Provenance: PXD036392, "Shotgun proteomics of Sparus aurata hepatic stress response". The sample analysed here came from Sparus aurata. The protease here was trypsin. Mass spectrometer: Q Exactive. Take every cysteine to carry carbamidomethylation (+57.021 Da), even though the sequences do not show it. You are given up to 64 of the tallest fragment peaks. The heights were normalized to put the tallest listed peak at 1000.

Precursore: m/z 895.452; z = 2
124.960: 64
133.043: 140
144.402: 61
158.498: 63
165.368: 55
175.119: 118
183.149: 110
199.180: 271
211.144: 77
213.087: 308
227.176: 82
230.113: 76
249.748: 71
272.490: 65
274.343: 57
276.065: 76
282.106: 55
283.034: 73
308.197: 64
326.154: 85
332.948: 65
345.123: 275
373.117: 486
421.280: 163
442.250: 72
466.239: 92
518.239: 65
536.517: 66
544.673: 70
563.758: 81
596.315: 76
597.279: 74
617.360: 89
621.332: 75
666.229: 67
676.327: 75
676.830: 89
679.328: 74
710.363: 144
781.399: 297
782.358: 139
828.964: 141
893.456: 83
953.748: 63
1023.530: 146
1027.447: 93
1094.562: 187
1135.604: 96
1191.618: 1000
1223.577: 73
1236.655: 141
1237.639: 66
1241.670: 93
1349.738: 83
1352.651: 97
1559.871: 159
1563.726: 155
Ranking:
1) LIPDCPAELALMYQR | 99%
Modifications: only the fixed ones | Molecular formula: C79H128N20O23S2 | Calculated monoisotopic mass: 1788.8903 Da | Intensity explained: 49% | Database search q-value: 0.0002 | Source protein: Glutathione S-transferase rho (LOC115579343, A0A671U273) | Position in protein: 159-173 | Taxon: Sparus aurata | Precursor neutral mass: 1788.889 Da
Matched peaks: 175.119 = y1 +R | 466.239 = y3 +YQ | 597.279 = y4 +M | 710.363 = y5 +L | 781.399 = y6 +A | 1023.530 = y8 +EL | 1094.562 = y9 +A | 1191.618 = y10 +P | 596.315 = y10(2+) | 676.327 = y11(2+) +C | 1563.726 = y13 +PD | 782.358 = y13(2+) | 227.176 = b2 +LI | 199.180 = a2 | 373.117 = internal-PDC | 133.043 = C(cam) immonium | 676.830 = y11(2+)+i